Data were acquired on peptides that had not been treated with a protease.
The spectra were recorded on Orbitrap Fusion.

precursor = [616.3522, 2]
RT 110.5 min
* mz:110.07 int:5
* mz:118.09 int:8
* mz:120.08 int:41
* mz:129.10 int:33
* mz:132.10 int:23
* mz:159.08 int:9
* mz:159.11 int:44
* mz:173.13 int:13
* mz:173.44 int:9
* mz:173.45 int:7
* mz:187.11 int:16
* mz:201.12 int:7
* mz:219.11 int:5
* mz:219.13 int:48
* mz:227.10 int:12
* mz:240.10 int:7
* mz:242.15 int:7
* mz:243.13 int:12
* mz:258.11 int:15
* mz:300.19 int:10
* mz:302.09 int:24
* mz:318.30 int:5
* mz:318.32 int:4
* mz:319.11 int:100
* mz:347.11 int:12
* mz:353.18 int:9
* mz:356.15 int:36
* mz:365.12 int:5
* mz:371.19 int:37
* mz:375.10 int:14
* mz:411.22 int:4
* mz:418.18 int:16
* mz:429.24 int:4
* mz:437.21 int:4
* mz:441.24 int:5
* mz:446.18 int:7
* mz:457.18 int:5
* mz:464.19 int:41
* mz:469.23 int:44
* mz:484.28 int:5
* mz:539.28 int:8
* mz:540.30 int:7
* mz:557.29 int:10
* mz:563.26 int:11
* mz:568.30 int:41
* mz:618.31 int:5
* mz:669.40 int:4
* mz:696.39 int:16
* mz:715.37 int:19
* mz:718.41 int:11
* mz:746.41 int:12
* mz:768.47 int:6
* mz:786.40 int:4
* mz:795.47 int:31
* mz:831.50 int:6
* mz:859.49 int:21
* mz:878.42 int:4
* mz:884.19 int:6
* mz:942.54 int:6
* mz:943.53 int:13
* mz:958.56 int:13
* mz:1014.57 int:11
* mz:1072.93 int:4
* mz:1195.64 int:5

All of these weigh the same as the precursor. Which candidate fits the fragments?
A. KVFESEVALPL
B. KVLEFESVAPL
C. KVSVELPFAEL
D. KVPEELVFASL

KVPEELVFASL, choice D. The matched b and y ions number 1 for A, 3 for B, 1 for C and 5 for D.

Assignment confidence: high, 99%
What each peak is: imm(F) at 120.08, y1 at 132.10, y2-H2O at 201.12, y2 at 219.13, b6 at 696.39, b7 at 795.47, b8 at 942.54